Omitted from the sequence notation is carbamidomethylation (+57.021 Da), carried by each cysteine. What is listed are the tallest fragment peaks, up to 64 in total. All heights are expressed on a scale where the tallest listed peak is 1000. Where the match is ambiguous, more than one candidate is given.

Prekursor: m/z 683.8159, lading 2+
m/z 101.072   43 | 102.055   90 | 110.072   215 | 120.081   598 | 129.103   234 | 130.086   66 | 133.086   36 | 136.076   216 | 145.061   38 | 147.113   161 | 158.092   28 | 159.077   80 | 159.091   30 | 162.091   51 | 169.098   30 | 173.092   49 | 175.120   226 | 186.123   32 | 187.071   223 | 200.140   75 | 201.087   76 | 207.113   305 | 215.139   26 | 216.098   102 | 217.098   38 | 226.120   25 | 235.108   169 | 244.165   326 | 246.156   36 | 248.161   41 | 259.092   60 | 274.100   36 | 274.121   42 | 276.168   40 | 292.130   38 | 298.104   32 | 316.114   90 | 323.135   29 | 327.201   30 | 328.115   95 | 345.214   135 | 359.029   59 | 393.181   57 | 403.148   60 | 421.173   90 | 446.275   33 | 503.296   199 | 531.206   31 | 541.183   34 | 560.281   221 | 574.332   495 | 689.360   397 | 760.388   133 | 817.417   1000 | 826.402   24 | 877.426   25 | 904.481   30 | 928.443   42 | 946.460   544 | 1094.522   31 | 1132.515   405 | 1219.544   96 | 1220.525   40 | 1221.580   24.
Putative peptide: FSGEEGADAGGLTR 99%
Calculated mass: 1365.6161 Da | Error: +0.9 ppm | Intensity explained: 67% | Protein's organism: Trypanosoma brucei
Interpreted peaks: 817.417: y9, 120.081: imm F, 946.460: y10, 574.332: y6, 1132.515: y12, 689.360: y7, 207.113: a2, 175.120: y1, 187.071: int(GE), 503.296: y5, 235.108: b2, 760.388: y8, 1219.544: y13, 316.114: int(GEE), 102.055: imm E, 421.173: b4, 159.077: int(GE-CO), 403.148: int(SGEE), 259.092: int(EE), 928.443: y10-H2O, 274.121: b3-H2O, 276.168: y2, 292.130: b3, 145.061: int(SG), 217.098: b2-H2O, 446.275: y4, 298.104: int(GEE-H2O), 158.092: y1-NH3, 215.139: int(LT)

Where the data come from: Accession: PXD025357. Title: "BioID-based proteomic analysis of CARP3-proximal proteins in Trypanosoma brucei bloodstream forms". The sample was sourced from Trypanosoma brucei. Recorded for this sample: material: cells; time: bloodstream form. Protease: trypsin. These spectra were measured on Q Exactive. Fragment peaks have been charge-reduced to 1+ wherever their charge could be determined.